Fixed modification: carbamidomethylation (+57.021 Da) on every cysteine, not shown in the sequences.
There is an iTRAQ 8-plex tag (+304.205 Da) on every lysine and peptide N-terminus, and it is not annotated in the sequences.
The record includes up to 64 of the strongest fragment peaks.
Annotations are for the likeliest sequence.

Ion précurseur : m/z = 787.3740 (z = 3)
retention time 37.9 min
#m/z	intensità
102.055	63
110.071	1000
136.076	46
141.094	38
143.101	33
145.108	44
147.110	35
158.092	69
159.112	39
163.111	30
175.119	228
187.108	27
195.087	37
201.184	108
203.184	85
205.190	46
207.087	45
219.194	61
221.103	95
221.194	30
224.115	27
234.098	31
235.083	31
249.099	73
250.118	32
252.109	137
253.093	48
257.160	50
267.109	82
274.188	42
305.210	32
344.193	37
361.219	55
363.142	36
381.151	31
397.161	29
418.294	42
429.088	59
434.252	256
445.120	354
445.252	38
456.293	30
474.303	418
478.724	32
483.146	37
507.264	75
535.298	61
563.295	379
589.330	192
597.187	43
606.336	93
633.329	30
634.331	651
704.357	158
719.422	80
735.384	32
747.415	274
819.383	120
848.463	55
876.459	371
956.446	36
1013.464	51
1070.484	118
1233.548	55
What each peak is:
m/z 175.119: y1 +R
m/z 274.188: y2 +V
m/z 361.219: y3 +S
m/z 474.303: y4 +L
m/z 589.330: y5 +D
m/z 704.357: y6 +D
m/z 819.383: y7 +D
m/z 956.446: y8 +H
m/z 478.724: y8²⁺
m/z 1013.464: y9 +G
m/z 1070.484: y10 +G
m/z 1233.548: y11 +Y
m/z 434.252: b1 +E
m/z 563.295: b2 +E
m/z 634.331: b3 +A
m/z 747.415: b4 +I
m/z 876.459: b5 +E
m/z 507.264: b6²⁺ +H
m/z 158.092: y1-NH3
m/z 257.160: y2-NH3
m/z 344.193: y3-NH3
m/z 456.293: y4-H2O
m/z 535.298: a2
m/z 606.336: a3
m/z 719.422: a4
m/z 848.463: a5
m/z 159.112: SV-CO internal
m/z 187.108: SV internal
m/z 195.087: GH internal
m/z 224.115: HN-CO internal
m/z 249.099: EH-H2O internal
m/z 252.109: HN internal
m/z 253.093: HD internal
m/z 267.109: EH internal
m/z 363.142: EHN-H2O internal
m/z 381.151: EHN internal
m/z 483.146: HDDD internal
m/z 102.055: immonium E
m/z 110.071: immonium H
m/z 136.076: immonium Y
m/z 305.210: cleaved tag
Peptide call: EEAIEHNYGGHDDDLSVR [0.99]
Modifications: only the fixed ones
Molecular formula: C92[13C]7H150N29[15N]O37
Theoretical neutral mass: 2359.0983 Da
Intensity explained: 81%
Cleavages seen: 17 of 17
From protein: Ubiquitin carboxyl-terminal hydrolase 7 (Usp7, Q4VSI4)
Protein positions: 492-509
Precursor neutral mass: 2359.100 Da

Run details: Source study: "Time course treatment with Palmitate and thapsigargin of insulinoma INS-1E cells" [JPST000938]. The biological material was derived from Rattus rattus. Digestion: trypsin. Fragmentation by HCD; spectra measured on LTQ Orbitrap Velos.